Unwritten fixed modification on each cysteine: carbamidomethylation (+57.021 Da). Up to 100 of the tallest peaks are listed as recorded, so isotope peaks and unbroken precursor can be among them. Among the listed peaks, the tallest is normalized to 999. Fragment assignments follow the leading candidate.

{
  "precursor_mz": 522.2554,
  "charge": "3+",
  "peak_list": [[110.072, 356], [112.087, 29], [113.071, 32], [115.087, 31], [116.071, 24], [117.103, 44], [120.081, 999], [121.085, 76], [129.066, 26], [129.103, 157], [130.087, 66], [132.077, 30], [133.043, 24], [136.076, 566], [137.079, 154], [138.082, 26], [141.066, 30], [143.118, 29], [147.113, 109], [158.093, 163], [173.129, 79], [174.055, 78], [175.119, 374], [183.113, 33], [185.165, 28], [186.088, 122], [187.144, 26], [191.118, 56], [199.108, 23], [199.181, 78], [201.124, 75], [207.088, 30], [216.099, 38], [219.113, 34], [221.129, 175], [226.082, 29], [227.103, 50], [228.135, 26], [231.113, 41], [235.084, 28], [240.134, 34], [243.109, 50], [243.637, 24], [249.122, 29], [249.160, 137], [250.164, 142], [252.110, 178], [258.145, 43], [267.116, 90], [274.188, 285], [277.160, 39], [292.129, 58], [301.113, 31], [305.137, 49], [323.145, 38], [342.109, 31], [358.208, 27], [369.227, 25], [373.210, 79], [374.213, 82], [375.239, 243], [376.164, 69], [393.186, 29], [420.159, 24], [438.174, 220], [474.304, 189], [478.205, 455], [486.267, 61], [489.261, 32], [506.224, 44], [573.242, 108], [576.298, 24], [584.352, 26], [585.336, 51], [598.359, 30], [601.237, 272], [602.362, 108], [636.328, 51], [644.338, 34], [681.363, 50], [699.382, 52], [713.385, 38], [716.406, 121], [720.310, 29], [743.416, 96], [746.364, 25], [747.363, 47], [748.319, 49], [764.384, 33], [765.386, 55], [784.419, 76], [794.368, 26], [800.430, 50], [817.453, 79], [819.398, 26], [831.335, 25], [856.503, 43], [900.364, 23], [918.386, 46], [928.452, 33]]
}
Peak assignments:
mz,ion
110.072,imm. H
112.087,imm. R-NH3
120.081,imm. F
121.085,imm. F M+1
136.076,imm. Y
137.079,imm. Y M+1
138.082,imm. Y M+2
158.093,y1-NH3
173.129,internal VT-CO
175.119,y1
183.113,internal VT-H2O
186.088,internal NA
201.124,internal VT
216.099,internal TN
221.129,internal FT-CO
228.135,internal QV
231.113,internal FT-H2O
235.084,b2-NH3
243.109,internal NQ
249.122,internal FT
252.110,b2
274.188,y2
301.113,internal NAD
305.137,b3-H2O
323.145,b3
358.208,y3-NH3
375.239,y3
420.159,b4-H2O
438.174,b4
474.304,y4
573.242,a5
584.352,y5-H2O
585.336,y5-NH3
601.237,b5
602.362,y5
699.382,y6-NH3
716.406,y6
800.430,y7-NH3
817.453,y7
Sequence: HNADYFTNQVTVR
Assignment confidence: 0.99
Competing matches: nothing close
Formula: C68H101N21O22 | Calculated mass: 1563.7430 Da | Precursor mass error: +0.9 ppm | Matched intensity: 62% | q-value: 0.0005 | Measured neutral mass: 1563.744 Da | Order taken from the database: H1-N2

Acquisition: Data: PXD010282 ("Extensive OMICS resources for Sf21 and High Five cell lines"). Organisms in this study: Spodoptera frugiperda and Trichoplusia ni. Experimental condition: strain: Sf21; material: cells; extract: tryptic peptides, high pH reversed-phase prefractionated; method: MaxQuant Andromeda peak list, HCD FTMS. Peptides were produced with trypsin as the protease. Fragment peaks have been charge-reduced to 1+ wherever their charge could be determined.